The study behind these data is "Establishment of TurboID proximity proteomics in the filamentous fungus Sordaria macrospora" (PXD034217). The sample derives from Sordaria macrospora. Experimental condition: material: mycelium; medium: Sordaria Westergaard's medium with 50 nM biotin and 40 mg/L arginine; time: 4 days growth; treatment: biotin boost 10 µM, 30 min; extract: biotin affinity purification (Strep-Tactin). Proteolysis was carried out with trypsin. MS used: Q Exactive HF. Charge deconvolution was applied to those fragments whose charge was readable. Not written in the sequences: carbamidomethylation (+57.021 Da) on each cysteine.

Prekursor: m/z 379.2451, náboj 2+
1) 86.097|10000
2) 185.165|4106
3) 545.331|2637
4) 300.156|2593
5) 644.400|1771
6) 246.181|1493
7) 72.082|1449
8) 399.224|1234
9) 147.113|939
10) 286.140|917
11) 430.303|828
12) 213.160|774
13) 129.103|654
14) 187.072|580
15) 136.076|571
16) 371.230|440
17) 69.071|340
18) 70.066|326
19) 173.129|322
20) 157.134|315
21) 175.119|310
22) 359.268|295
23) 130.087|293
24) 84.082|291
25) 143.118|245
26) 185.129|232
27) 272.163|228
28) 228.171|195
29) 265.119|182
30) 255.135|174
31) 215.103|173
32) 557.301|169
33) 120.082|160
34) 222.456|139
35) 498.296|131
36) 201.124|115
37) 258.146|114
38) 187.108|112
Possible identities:
- IVDALVK - very high
Mods: none
Calculated monoisotopic mass: 756.4745 Da
Mass error: +1.5 ppm
Cleavages seen: 6 of 6
Observed mass: 756.476 Da
Identified fragments: 86.097 (imm. L/I), 185.165 (a2), 545.331 (y5), 300.156 (int(DAL)), 644.400 (y6), 246.181 (y2), 72.082 (imm. V), 399.224 (b4), 147.113 (y1), 286.140 (int(VDA)), 430.303 (y4), 213.160 (b2), 129.103 (y1-H2O), 187.072 (int(DA)), 371.230 (a4), 157.134 (int(AL-CO)), 359.268 (y3), 130.087 (y1-NH3), 84.082 (imm. K-NH3), 185.129 (int(AL)), 228.171 (y2-H2O), 215.103 (int(VD)), 187.108 (int(VD-CO))